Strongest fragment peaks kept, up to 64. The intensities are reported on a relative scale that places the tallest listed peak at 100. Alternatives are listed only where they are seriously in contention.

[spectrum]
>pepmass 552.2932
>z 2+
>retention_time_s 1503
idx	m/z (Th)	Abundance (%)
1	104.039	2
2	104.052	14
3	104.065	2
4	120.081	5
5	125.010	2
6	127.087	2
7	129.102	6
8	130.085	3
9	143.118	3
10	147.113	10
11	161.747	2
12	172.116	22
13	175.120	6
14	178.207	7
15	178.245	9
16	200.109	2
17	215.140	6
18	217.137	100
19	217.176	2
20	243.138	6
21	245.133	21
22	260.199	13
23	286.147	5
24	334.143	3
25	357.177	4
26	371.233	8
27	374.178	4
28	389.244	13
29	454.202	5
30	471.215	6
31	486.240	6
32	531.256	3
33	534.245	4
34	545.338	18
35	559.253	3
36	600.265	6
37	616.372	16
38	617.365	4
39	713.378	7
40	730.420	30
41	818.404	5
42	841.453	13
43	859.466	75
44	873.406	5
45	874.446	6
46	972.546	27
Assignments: 147.113 -> y1 +K | 260.199 -> y2 +L | 389.244 -> y3 +E | 545.338 -> y5 +GV | 616.372 -> y6 +A | 730.420 -> y7 +N | 859.466 -> y8 +E | 972.546 -> y9 +L | 245.133 -> b2 +ML | 374.178 -> b3 +E | 559.253 -> b5 +NA | 129.102 -> y1-H2O | 130.085 -> y1-NH3 | 371.233 -> y3-H2O | 713.378 -> y7-NH3 | 841.453 -> y8-H2O | 217.137 -> a2 | 215.140 -> internal-LE-CO | 243.138 -> internal-LE | 104.052 -> M immonium
Best hit: MLENAGVELK
Probability: 99%
Mods: none
Theoretical neutral mass: 1102.5692 Da
Mass error: +2.4 ppm
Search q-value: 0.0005
Measured neutral mass: 1102.572 Da
Order not shown by the fragments: G6-V7

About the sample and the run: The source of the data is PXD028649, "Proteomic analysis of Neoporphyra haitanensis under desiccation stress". The sample material stems from Pyropia haitanensis. Proteolytic enzyme: trypsin. The fragmentation method was HCD, and the measurements were made on Orbitrap Fusion Lumos.